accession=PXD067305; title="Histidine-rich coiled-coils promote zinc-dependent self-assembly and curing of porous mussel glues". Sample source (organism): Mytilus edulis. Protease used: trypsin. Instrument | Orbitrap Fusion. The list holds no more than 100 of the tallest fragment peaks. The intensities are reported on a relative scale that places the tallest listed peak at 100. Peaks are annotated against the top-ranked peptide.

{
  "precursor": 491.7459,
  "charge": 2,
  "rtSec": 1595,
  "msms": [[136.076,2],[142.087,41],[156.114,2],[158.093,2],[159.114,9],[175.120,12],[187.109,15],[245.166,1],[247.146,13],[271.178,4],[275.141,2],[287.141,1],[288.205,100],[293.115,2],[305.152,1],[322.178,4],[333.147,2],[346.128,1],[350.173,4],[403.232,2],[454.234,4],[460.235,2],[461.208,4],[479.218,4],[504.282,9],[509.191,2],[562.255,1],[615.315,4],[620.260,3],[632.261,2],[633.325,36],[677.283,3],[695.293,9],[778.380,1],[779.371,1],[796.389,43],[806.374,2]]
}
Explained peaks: 136.076 -> imm. Y, 158.093 -> y1-17, 159.114 -> a1, 175.120 -> y1, 271.178 -> y2-17, 288.205 -> y2, 293.115 -> internal YE, 322.178 -> a2, 333.147 -> b2-17, 346.128 -> internal ETD, 350.173 -> b2, 403.232 -> y3, 461.208 -> b3-18, 479.218 -> b3, 504.282 -> y4, 509.191 -> internal YETD, 562.255 -> b4-18, 615.315 -> y5-18, 633.325 -> y5, 677.283 -> b5-18, 695.293 -> b5, 778.380 -> y6-18, 796.389 -> y6
Best match: K[Carboxymethyl]YETDIR
How sure: moderate
Precursor neutral mass: 981.477 Da